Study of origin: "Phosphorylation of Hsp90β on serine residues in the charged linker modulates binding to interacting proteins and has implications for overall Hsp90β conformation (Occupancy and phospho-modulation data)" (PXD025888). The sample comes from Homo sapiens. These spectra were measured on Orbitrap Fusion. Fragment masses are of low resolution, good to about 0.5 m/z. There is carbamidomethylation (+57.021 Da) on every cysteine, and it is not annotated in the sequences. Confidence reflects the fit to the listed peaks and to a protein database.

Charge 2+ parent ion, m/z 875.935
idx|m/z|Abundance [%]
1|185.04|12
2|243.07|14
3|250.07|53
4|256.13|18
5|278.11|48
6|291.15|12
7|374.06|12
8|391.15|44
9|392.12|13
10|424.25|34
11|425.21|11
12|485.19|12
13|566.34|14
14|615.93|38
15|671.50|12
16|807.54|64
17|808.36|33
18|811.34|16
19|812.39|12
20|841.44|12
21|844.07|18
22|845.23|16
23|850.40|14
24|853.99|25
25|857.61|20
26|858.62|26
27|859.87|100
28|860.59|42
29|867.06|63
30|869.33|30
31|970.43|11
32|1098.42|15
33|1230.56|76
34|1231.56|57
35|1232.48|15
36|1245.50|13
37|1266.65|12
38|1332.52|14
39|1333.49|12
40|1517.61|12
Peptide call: K[+8.0142]PGQSFQEQVEHYR[+10.0083] - 0.99
Molecular formula: C64[13C]12H113N17[15N]6O24
Explained intensity: 23%
Taxon: Homo sapiens
Precursor neutral mass: 1749.855 Da
Order not shown by the fragments: K1-P2, Q9-E11, H12-Y13
Interpreted peaks: 185.04 [y1] | 291.15 [b3] | 391.15 [b7++ or a4] | 485.19 [y3] | 841.44 [y6] | 867.06 [precursor-H2O++] | 970.43 [y7] | 1098.42 [y8] | 1245.50 [y9] | 1266.65 [b11] | 1332.52 [y10] | 1333.49 [y10 13C] | 1517.61 [y12]